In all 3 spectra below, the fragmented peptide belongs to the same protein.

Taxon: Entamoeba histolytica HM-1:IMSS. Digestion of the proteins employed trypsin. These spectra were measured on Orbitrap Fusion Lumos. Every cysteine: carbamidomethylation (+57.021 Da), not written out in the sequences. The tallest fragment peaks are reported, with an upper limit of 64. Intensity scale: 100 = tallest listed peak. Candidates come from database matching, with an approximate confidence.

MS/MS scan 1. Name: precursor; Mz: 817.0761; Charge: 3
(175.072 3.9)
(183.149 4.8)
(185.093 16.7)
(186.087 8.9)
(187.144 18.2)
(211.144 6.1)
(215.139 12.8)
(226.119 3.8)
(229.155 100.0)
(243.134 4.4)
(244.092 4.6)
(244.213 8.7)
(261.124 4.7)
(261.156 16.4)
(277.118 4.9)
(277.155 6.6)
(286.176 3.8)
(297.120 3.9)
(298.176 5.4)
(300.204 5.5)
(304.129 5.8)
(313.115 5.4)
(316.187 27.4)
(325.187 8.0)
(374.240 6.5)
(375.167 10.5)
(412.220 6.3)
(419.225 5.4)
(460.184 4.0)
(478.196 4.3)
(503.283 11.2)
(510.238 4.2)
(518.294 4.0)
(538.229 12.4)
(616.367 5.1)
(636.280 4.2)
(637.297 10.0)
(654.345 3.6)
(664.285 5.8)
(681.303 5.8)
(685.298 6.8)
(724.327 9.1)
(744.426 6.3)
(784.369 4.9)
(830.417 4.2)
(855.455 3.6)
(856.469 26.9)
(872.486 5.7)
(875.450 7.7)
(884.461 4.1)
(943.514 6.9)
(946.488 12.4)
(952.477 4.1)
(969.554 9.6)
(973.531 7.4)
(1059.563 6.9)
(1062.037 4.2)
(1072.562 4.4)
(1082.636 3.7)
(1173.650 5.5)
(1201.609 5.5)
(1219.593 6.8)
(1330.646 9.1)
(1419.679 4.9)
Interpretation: SSSSFVSPLNIEEEAQQLEINK - 99%
Fragment matches: 261.16 y2; 374.24 y3; 503.28 y4; 616.37 y5; 744.43 y6; 872.49 y7; 943.51 y8; 1072.56 y9; 1201.61 y10; 1330.65 y11; 884.46 y15²⁺; 175.07 b2; 855.46 y7-NH3; 875.45 y15-H2O²⁺; 244.09 b3-H2O; 478.20 b5-H2O
Likely co-fragmented peptide: TLAECLADEIVNASK [z=2] - 215.14 b2; 286.18 b3; 419.23 y4; 518.29 y5; 946.49 y9; 1059.56 y10; 1219.59 y11; 1419.68 y13

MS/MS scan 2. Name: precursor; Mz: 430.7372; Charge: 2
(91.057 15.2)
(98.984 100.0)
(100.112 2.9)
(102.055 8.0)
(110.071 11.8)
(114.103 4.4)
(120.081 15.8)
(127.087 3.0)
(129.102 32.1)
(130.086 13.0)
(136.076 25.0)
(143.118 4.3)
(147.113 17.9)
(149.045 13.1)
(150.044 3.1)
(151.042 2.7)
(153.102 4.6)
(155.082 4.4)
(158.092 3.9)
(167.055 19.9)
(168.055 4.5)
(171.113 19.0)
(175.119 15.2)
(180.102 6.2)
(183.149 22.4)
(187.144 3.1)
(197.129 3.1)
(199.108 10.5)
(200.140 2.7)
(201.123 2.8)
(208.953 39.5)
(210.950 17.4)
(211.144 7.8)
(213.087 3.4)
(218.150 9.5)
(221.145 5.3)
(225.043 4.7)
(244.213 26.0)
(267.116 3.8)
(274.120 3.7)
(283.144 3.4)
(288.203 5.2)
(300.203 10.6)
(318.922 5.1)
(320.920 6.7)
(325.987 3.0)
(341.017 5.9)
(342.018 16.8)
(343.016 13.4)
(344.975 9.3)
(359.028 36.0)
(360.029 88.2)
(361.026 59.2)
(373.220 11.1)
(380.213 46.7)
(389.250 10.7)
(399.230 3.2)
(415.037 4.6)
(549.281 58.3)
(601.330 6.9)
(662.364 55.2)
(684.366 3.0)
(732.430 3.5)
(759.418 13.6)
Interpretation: TPLCTLR - 99%
Fragment matches: 175.12 y1; 288.20 y2; 389.25 y3; 549.28 y4; 662.36 y5; 759.42 y6; 380.21 y6²⁺; 199.11 b2; 158.09 y1-NH3; 171.11 a2

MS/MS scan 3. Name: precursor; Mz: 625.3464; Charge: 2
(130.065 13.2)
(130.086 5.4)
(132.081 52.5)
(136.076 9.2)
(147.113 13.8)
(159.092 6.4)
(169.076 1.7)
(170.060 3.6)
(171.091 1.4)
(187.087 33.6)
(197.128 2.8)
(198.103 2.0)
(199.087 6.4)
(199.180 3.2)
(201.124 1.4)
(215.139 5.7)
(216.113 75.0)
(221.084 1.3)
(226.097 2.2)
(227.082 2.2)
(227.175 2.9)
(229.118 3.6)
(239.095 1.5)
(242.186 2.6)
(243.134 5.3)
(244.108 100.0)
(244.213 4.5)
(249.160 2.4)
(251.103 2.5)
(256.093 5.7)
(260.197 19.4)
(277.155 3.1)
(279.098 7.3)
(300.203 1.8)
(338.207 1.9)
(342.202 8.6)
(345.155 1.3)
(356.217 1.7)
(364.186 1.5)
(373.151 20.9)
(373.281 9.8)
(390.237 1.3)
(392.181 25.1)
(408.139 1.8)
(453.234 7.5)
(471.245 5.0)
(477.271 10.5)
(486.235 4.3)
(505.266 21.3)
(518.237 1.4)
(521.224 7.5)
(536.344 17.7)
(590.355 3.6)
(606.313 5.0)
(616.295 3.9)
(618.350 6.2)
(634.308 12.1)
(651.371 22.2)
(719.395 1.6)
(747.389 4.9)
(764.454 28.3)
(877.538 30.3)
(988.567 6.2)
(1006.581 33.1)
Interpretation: GWELIDYILK - 99%
Fragment matches: 147.11 y1; 260.20 y2; 373.28 y3; 536.34 y4; 651.37 y5; 764.45 y6; 877.54 y7; 1006.58 y8; 244.11 b2; 373.15 b3; 486.24 b4; 130.09 y1-NH3; 242.19 y2-H2O; 988.57 y8-H2O; 226.10 b2-H2O; 216.11 a2; 345.16 a3; 199.18 internal-LI-CO; 201.12 internal-ID-CO; 215.14 internal-EL-CO; 227.18 internal-LI; 229.12 internal-ID; 243.13 internal-EL; 249.16 internal-YI-CO; 251.10 internal-DY-CO; 277.16 internal-YI; 279.10 internal-DY; 338.21 internal-ELI-H2O; 342.20 internal-LID; 356.22 internal-ELI; 390.24 internal-YIL; 392.18 internal-IDY; 471.25 internal-ELID; 505.27 internal-LIDY; 136.08 imm(Y); 159.09 imm(W)

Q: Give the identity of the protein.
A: HECT-type E3 ubiquitin transferase (EHI_011530, C4M9I9).

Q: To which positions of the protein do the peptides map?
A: SSSSFVSPLNIEEEAQQLEINK (32-53), TPLCTLR (54-60), GWELIDYILK (107-116).

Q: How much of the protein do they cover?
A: 39 of 661 amino acid residues (6%).